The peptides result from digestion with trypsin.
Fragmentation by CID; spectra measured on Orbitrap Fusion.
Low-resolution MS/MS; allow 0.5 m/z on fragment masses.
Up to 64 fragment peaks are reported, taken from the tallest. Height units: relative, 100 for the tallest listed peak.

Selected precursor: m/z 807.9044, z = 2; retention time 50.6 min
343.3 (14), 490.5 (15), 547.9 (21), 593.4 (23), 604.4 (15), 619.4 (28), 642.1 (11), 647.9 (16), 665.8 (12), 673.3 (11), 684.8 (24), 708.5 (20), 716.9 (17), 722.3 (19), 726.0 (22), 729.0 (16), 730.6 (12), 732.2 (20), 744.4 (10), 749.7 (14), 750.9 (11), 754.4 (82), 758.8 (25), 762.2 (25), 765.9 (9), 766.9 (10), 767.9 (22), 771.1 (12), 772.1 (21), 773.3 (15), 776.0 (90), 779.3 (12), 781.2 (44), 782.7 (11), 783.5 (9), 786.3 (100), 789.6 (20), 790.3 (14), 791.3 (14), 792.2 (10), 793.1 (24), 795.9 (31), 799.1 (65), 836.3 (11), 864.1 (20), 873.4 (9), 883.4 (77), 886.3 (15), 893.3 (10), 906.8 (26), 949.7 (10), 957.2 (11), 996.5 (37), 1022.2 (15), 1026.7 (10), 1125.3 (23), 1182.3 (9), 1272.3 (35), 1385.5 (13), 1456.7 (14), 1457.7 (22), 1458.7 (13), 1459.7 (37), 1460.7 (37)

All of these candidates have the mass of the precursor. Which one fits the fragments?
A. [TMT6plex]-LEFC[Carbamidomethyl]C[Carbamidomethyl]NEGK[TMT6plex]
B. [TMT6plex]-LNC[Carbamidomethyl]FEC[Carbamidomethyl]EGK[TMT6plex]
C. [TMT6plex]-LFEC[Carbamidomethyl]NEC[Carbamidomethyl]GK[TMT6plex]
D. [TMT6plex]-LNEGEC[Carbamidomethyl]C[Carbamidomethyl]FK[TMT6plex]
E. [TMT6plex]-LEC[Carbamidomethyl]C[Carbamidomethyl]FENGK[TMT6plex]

C - [TMT6plex]-LFEC[Carbamidomethyl]NEC[Carbamidomethyl]GK[TMT6plex].

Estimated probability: 0.99
Explained peaks:
593.4	y3
722.3	y4
996.5	y6
343.3	b1
490.5	b2
619.4	b3
779.3	b4
799.1	precursor-H2O^2